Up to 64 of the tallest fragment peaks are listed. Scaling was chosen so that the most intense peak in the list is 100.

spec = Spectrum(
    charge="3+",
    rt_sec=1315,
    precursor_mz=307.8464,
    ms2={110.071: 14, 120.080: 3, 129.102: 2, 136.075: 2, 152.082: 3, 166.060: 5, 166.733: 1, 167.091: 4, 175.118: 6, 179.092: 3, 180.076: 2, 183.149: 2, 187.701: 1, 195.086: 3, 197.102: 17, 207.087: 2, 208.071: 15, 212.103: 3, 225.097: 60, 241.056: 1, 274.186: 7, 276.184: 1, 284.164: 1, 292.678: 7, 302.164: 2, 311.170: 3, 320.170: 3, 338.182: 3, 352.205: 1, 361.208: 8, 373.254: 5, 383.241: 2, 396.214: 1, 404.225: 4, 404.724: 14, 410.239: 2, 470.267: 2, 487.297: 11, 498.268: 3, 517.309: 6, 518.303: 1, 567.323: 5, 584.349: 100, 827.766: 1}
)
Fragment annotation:
| m/z | ion |
|---|---|
| 110.07 | imm(H) |
| 175.12 | y1 |
| 197.10 | internal SH-CO |
| 207.09 | internal SH-H2O |
| 212.10 | internal PN |
| 225.10 | internal SH |
| 274.19 | y2 |
| 284.16 | y5-NH3^2+ |
| 292.68 | y5^2+ |
| 311.17 | internal PNV |
| 320.17 | b3-H2O |
| 338.18 | b3 |
| 361.21 | y6^2+ |
| 373.25 | y3 |
| 396.21 | y7-NH3^2+ |
| 404.72 | y7^2+ |
| 410.24 | internal PNVV |
| 470.27 | y4-NH3 |
| 487.30 | y4 |
| 567.32 | y5-NH3 |
| 584.35 | y5 |
Potential peptides: {"LSHPNVVR": "confident"}
Modified residues: none
Precursor error: -2.0 ppm
Protein: eIF-2-alpha kinase GCN2 (EIF2AK4, Q9P2K8)
Protein positions: 353-360
Protein's organism: Homo sapiens
Measured neutral mass: 920.517 Da

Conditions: The specimen is from Homo sapiens. Protein cleavage by trypsin. Ions fragmented via HCD.